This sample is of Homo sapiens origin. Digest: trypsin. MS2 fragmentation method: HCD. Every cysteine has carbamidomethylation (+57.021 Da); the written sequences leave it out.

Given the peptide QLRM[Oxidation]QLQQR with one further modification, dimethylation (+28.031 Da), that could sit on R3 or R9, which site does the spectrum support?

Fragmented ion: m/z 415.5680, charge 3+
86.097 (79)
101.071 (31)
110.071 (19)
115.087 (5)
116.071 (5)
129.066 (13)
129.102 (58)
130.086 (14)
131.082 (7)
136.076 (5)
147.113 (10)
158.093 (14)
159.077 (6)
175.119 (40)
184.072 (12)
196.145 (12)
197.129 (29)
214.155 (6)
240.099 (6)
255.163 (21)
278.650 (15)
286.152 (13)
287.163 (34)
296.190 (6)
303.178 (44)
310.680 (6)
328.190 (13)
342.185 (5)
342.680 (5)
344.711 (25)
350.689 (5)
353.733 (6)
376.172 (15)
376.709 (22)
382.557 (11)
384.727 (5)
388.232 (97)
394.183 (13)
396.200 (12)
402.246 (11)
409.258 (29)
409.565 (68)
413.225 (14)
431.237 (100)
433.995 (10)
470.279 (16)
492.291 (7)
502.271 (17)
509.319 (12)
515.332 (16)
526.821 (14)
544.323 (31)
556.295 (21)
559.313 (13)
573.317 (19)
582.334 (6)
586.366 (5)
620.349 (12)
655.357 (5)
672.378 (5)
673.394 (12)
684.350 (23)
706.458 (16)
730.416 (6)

Modified at R3: QLR[Dimethyl]M[Oxidation]QLQQR. Modification at R3 explains y1 at 175.119, y2 at 303.178 and y3 at 431.237; modification at R9 does not.

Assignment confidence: 90%
Ion assignments:
431.237	y3
86.097	imm(L/I)
409.565	p-H2O+++
303.178	y2
175.119	y1
287.163	b4++
101.071	a1
544.323	y4
409.258	b3-NH3
684.350	b5-NH3
556.295	b4-NH3
573.317	b4
502.271	y7++
470.279	y7-CH4SO++
278.650	b4-NH3++
413.225	y3-H2O
158.093	y1-NH3
286.152	y2-NH3
509.319	b4-CH4SO
214.155	a2
672.378	y5
342.680	b5-NH3++
655.357	y5-NH3
342.185	b5-H2O++